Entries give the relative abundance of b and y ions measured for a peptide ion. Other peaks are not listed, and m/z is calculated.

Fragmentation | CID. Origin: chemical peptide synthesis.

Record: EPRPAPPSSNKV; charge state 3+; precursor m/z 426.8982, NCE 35
192.106(1) [b(3)++]
224.132(8) [y(4)++]
227.103(23) [b(2)]
246.181(7) [y(2)]
267.648(119) [y(5)++]
316.174(687) [y(6)++]
324.677(94) [b(6)++]
360.224(44) [y(3)]
364.701(1000) [y(7)++]
373.203(54) [b(7)++]
383.204(86) [b(3)]
447.256(210) [y(4)]
460.235(9) [b(9)++]
480.257(19) [b(4)]
517.257(36) [b(10)++]
534.288(690) [y(5)]
551.294(109) [b(5)]
575.322(18) [y(11)++]
581.304(51) [b(11)++]
631.341(840) [y(6)]
648.346(10) [b(6)]
728.394(30) [y(7)]
745.399(1) [b(7)]
896.484(1) [y(9)]

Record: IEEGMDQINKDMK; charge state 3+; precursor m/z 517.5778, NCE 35
147.113(2) [y(1)]
197.094(7) [y(3)++]
243.134(158) [b(2)]
261.141(13) [y(4)++]
278.153(118) [y(2)]
318.163(3) [y(5)++]
372.177(25) [b(3)]
393.180(2) [y(3)]
429.198(12) [b(4)]
438.734(32) [y(7)++]
496.247(36) [y(8)++]
521.275(1) [y(4)]
560.238(8) [b(5)]
561.768(9) [y(9)++]
579.777(7) [b(10)++]
590.278(118) [y(10)++]
635.318(8) [y(5)]
637.290(262) [b(11)++]
654.800(1000) [y(11)++]
675.265(12) [b(6)]
702.810(8) [b(12)++]
719.321(332) [y(12)++]
748.402(4) [y(6)]
803.324(7) [b(7)]
876.461(4) [y(7)]
916.408(2) [b(8)]
1030.451(4) [b(9)]
1158.546(1) [b(10)]
1273.573(1) [b(11)]

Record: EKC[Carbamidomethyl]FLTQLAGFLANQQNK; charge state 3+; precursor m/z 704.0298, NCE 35
258.145(46) [b(2)]
259.140(18) [y(4)++]
261.156(136) [y(2)]
283.126(15) [b(4)++]
316.162(56) [y(5)++]
351.680(10) [y(6)++]
389.214(196) [y(3)]
390.191(118) [b(6)++]
408.222(75) [y(7)++]
418.175(33) [b(3)]
454.221(30) [b(7)++]
510.267(202) [y(9)++]
510.763(202) [b(8)++]
517.273(199) [y(4)]
545.786(134) [y(10)++]
546.281(456) [b(9)++]
565.244(125) [b(4)]
574.792(155) [b(10)++]
602.328(252) [y(11)++]
631.316(1000) [y(5)]
648.326(666) [b(11)++]
666.357(214) [y(12)++]
678.328(357) [b(5)]
716.881(50) [y(13)++]
740.387(655) [b(13)++]
773.423(146) [y(14)++]
779.376(183) [b(6)]
797.408(463) [b(14)++]
815.437(516) [y(7)]
846.957(87) [y(15)++]
861.438(390) [b(15)++]
907.434(163) [b(7)]
926.972(797) [y(16)++]
962.505(175) [y(8)]
991.020(130) [y(17)++]
1019.527(296) [y(9)]
1020.518(322) [b(8)]
1090.564(109) [y(10)]
1091.555(137) [b(9)]
1148.577(101) [b(10)]
1203.648(24) [y(11)]
1295.645(54) [b(11)]
1408.729(7) [b(12)]
1479.766(5) [b(13)]
1593.809(5) [b(14)]

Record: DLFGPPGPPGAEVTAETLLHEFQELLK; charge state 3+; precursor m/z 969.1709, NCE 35
373.281(29) [y(3)]
376.187(38) [b(3)]
389.229(13) [y(6)++]
433.208(175) [b(4)]
453.750(20) [y(7)++]
502.324(80) [y(4)]
522.280(86) [y(8)++]
530.261(92) [b(5)]
627.314(46) [b(6)]
630.382(39) [y(5)]
635.364(94) [y(10)++]
684.335(191) [b(7)]
685.888(114) [y(11)++]
777.451(99) [y(6)]
781.388(125) [b(8)]
836.451(68) [y(14)++]
906.493(135) [y(7)]
935.462(116) [b(10)]
950.507(161) [y(16)++]
986.025(22) [y(17)++]
1000.510(39) [b(20)++]
1014.536(94) [y(18)++]
1043.552(151) [y(8)]
1063.062(59) [y(19)++]
1065.031(65) [b(21)++]
1135.542(41) [b(12)]
1138.565(7) [b(22)++]
1156.636(45) [y(9)]
1202.595(66) [b(23)++]
1234.610(117) [b(13)]
1267.116(1000) [b(24)++]
1269.720(40) [y(10)]
1335.658(34) [b(14)]
1339.197(105) [y(25)++]
1370.768(19) [y(11)]
1380.200(14) [b(26)++]
1406.695(15) [b(15)]
1499.810(12) [y(12)]
1570.848(2) [y(13)]
1636.785(4) [b(17)]
1671.895(7) [y(14)]
1749.869(7) [b(18)]
1770.964(8) [y(15)]
1900.006(4) [y(16)]